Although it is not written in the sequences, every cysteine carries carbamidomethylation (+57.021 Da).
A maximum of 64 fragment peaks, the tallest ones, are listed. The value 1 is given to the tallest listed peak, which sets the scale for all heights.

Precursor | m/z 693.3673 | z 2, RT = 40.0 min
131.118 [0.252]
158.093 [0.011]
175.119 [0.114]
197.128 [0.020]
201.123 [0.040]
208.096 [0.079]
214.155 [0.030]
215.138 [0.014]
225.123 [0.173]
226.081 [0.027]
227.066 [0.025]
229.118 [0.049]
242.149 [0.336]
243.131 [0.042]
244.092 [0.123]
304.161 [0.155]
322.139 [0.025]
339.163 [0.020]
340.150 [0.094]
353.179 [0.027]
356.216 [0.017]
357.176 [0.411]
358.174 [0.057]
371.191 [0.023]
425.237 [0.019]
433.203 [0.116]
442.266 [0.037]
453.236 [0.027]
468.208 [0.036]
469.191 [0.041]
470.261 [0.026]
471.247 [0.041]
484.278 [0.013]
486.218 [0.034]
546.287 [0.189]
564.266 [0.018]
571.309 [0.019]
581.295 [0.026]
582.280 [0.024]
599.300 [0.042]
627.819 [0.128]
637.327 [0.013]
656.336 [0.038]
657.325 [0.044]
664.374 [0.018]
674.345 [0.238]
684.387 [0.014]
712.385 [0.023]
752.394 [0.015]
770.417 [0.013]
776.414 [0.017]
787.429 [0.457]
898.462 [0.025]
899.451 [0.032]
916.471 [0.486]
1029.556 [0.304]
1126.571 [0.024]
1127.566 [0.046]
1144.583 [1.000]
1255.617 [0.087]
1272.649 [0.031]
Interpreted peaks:
175.119 y1+
304.161 y2+
433.203 y3+
546.287 y4+
674.345 y5+
787.429 y6+
916.471 y7+
1029.556 y8+
1144.583 y9+
1272.649 y10+
242.149 b2+
357.176 b3+
470.261 b4+
599.300 b5+
712.385 b6+
158.093 y1-NH3+
656.336 y5-H2O+
657.325 y5-NH3+
898.462 y7-H2O+
899.451 y7-NH3+
1126.571 y9-H2O+
1255.617 y10-NH3+
627.819 y10-H2O++
225.123 b2-NH3+
339.163 b3-H2O+
340.150 b3-NH3+
453.236 b4-NH3+
581.295 b5-H2O+
582.280 b5-NH3+
214.155 a2+
442.266 a4+
571.309 a5+
684.387 a6+
201.123 int DL-CO
229.118 int DL
244.092 int QD
353.179 int ELQ-H2O
356.216 int LEL
371.191 int ELQ
471.247 int DLEL
484.278 int LELQ
486.218 int QDLE
Peptide candidates: {"LQDLELQLEER": "secure, 99%"}
Precursor mass error: +0.2 ppm
Backbone bonds with an ion: 10 of 10
From protein: Protein ITPRID2 (ITPRID2, P28290)
Location: 1015-1025
Observed mass: 1384.720 Da

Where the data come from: The material is from Homo sapiens. Spectra were acquired by HCD fragmentation.